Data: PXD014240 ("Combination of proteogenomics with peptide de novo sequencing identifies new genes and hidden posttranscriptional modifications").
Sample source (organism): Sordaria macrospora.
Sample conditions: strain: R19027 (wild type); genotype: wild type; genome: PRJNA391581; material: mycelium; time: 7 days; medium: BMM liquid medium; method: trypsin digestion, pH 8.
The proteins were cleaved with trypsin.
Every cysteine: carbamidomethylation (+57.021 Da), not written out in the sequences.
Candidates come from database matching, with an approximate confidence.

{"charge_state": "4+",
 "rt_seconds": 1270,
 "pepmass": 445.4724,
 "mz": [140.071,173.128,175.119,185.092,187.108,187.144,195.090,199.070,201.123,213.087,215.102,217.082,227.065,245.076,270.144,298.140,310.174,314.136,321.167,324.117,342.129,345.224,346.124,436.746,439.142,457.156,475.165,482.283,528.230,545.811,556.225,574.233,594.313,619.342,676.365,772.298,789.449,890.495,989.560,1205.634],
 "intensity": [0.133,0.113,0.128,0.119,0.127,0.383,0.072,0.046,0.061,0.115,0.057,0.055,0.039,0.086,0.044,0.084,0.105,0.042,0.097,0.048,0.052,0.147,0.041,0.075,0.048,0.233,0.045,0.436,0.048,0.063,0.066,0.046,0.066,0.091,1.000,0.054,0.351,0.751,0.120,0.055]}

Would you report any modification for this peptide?
None to report.

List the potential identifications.
  ETEDVDTVTIGHHAVR: 99%

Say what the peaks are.
y6 (676.365); y8 (890.495); y4 (482.283); y7 (789.449); b4-H2O (457.156); y3 (345.224); y1 (175.119); int. DV-CO (187.108); y9 (989.560); b2-H2O (213.087); int. TV-CO (173.128); y5++ (310.174); y5 (619.342); int. ED (245.076); y8-H2O++ (436.746); b5-H2O (556.225); y11-H2O++ (594.313); y10++ (545.811); int. TV (201.123); int. DV (215.102); y11 (1205.634); int. DT (217.082); b7-H2O (772.298); b3-H2O (342.129); int. DT-H2O (199.070); b5 (574.233); b4 (475.165); int. TED (346.124); int. ED-H2O (227.065)

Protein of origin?
Dihydrodipicolinate synthetase (SMACR_07903, A0A8S8ZN77), residues 74 to 89.

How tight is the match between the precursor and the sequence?
Against the calculated m/z of 445.4721, the error is +0.6 ppm.